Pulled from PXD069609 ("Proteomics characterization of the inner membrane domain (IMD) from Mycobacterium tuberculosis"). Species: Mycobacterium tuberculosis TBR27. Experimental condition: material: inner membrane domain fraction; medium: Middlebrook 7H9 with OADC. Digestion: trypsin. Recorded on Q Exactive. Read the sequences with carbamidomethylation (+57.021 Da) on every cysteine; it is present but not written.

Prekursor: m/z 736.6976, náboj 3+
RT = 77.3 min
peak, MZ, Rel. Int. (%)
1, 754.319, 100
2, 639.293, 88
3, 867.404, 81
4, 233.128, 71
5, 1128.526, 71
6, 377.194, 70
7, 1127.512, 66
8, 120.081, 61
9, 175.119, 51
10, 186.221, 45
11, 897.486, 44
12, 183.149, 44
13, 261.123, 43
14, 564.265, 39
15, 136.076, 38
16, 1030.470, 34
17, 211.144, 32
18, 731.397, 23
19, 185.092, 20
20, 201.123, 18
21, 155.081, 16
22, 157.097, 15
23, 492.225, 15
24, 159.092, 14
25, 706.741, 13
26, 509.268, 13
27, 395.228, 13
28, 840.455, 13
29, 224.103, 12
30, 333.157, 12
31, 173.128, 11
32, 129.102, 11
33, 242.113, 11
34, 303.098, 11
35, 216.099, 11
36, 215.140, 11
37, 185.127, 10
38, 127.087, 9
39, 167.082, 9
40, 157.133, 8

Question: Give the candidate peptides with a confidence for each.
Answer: LPPSINFAGPSPYIDFDAMR
Posterior probability: 99%
Close rivals: none close

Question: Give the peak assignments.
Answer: F immonium = 120.081, int GP-CO = 127.087, Y immonium = 136.076, int GP = 155.081, int PS-CO = 157.097, int PS-H2O = 167.082, int SI-CO = 173.128, y1 = 175.119, a2 = 183.149, int PS = 185.092, int SI = 201.123, b2 = 211.144, int GPS-H2O = 224.103, int PY-CO = 233.128, int GPS = 242.113, int PY = 261.123, int NFA = 333.157, y3 = 377.194, b4 = 395.228, y4 = 492.225, int PPSIN = 509.268, y9 2+ = 564.265, y5 = 639.293, y6 = 754.319, b8 = 840.455, y7 = 867.404, b9 = 897.486, y8 = 1030.470, y9 = 1127.512, y9 M+1 = 1128.526

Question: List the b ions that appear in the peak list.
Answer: b2, b4, b8 and b9.

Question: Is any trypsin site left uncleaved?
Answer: No missed cleavages.

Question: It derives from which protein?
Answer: Polyketide synthase Pks13 (pks13, I6X8D2), residues 485 to 504.